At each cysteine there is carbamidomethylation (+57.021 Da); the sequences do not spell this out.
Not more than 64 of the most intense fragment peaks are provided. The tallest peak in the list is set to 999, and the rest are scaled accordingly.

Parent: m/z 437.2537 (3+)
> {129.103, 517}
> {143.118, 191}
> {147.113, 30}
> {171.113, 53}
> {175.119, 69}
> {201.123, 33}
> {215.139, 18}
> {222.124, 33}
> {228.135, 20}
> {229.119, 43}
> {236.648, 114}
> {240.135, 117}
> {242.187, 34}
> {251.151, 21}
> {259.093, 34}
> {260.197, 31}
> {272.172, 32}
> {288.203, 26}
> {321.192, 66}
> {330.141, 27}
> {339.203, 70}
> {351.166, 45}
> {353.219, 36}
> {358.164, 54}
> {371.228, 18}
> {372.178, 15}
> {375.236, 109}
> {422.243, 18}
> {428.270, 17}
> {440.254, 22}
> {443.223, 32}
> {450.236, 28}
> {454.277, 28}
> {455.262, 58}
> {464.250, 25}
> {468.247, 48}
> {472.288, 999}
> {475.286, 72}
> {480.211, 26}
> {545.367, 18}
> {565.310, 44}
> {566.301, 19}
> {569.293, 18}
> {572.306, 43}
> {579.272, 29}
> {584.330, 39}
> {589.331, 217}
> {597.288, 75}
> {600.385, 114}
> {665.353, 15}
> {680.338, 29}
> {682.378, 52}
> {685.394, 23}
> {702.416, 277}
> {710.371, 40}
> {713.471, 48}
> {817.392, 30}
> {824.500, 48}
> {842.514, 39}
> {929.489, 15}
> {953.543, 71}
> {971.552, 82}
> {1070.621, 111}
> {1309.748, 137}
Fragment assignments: y1 (175.119) | internal SL (201.123) | b2-H2O (222.124) | y4-NH3 2+ (228.135) | internal VE (229.119) | y4 2+ (236.648) | b2 (240.135) | internal LK (242.187) | internal EE (259.093) | y2 (288.203) | b3-H2O (321.192) | b3 (339.203) | internal ELK-H2O (353.219) | internal VEE (358.164) | internal ELK (371.228) | internal EEL (372.178) | y3 (375.236) | a4 (440.254) | b4-H2O (450.236) | y4-H2O (454.277) | y4-NH3 (455.262) | b4 (468.247) | y4 (472.288) | a5 (569.293) | b5-H2O (579.272) | b5 (597.288) | y5 (600.385) | a6 (682.378) | b6 (710.371) | y6 (713.471) | y7-H2O (824.500) | y7 (842.514) | y8-H2O (953.543) | y8 (971.552) | y9 (1070.621) | precursor (1309.748)
Call: [-17.0265]-QKVEELKPSLR 99%
Elemental formula: C58H100N16O18; Precursor error: -0.7 ppm; Share of listed intensity explained: 60%; Cleavages seen: 9 of 10; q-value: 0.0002; Residues whose order the peaks leave open: Q1-K2

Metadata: The study covers Spodoptera frugiperda and Trichoplusia ni. Proteolysis: trypsin. Note that fragments of known charge are reported as if singly charged.